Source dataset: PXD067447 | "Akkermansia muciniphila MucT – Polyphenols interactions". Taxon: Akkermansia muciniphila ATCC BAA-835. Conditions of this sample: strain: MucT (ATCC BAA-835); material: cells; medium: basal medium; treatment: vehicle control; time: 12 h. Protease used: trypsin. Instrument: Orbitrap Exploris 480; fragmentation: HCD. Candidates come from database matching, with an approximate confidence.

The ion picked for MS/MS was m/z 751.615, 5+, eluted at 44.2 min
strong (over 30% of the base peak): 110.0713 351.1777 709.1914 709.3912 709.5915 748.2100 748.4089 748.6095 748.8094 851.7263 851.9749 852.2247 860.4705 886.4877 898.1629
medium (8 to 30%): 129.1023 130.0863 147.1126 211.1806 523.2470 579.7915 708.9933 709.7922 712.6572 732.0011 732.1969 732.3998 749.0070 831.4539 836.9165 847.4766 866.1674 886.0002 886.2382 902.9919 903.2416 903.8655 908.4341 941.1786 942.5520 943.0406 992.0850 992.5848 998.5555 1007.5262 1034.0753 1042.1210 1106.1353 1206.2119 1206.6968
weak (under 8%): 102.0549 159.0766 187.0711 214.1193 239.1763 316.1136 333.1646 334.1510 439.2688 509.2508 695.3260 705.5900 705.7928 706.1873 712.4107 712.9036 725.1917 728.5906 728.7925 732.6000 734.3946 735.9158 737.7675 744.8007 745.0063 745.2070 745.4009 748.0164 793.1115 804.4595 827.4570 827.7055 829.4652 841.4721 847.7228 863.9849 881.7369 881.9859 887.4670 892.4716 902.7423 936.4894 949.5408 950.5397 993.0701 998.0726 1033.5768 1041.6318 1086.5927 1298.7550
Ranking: {"VNHPSEMLHIGQSLEVVILEVDREKERVSLGLK": "90%"}
Modified residues: none
Explained intensity: 46%
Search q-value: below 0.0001
Protein match: 30S ribosomal protein S1 (Amuc_0247, B2UME1)
Residues: 222-254
Identified fragments: {"748.4089": "precursor-NH3^5 isotope", "748.6095": "precursor-NH3^5 2nd isotope", "748.8094": "precursor-NH3^5 3rd isotope", "709.1914": "y31^5 isotope", "709.3912": "y31^5 2nd isotope", "351.1777": "b3", "110.0713": "H immonium", "748.2100": "precursor-NH3^5", "709.5915": "y31^5 3rd isotope", "866.1674": "y23^3", "523.2470": "b9^2", "886.0002": "y15^2", "708.9933": "y31^5", "992.5848": "y17^2 isotope", "942.5520": "y16^2", "129.1023": "y1-H2O", "1106.1353": "y19^2", "908.4341": "b8", "147.1126": "y1", "903.8655": "y24^3", "836.9165": "b15^2", "992.0850": "y17^2", "1206.2119": "y21^2", "130.0863": "y1-NH3", "579.7915": "b10^2", "1041.6318": "y18^2", "102.0549": "E immonium", "333.1646": "b3-H2O", "829.4652": "y14^2", "1298.7550": "y23^2", "334.1510": "b3-NH3", "949.5408": "y25^3", "737.7675": "y19^3", "748.0164": "precursor-H2O^5", "804.4595": "y21^3", "214.1193": "b2"}